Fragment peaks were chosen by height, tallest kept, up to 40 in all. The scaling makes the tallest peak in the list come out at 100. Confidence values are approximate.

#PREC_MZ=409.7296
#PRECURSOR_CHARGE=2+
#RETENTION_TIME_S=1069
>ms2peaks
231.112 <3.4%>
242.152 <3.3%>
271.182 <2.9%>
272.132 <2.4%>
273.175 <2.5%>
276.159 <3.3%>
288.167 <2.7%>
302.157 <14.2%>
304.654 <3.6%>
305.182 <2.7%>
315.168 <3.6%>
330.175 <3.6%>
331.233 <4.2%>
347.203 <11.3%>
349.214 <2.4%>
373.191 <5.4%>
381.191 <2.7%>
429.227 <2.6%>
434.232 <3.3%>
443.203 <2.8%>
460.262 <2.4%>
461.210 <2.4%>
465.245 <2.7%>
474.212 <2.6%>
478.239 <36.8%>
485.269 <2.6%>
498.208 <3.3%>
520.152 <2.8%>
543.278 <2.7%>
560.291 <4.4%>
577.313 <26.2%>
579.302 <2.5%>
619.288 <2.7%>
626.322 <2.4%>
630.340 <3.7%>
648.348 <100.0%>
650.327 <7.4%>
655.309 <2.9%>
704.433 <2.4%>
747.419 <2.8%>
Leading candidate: AVAVMATR
Estimated confidence: high, 99%
Other candidates: none found
Formula: C34H63N11O10S
Bond coverage: 5 of 7
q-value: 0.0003
Protein: Serine protease, peptidase family S9A (CCNA_03802, A0A0H3CD87)
Measured neutral mass: 817.445 Da
Fragment matches:
231.112 → y4-NH3++
242.152 → b3
330.175 → y3-NH3
347.203 → y3
373.191 → internal-AVMA
478.239 → y4
560.291 → y5-NH3
577.313 → y5
630.340 → y6-H2O
648.348 → y6
747.419 → y7

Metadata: The sample is from Caulobacter vibrioides NA1000. Conditions of this sample: strain: NA1000; medium: PYE. For digestion, trypsin was used. Instrument used: timsTOF Pro.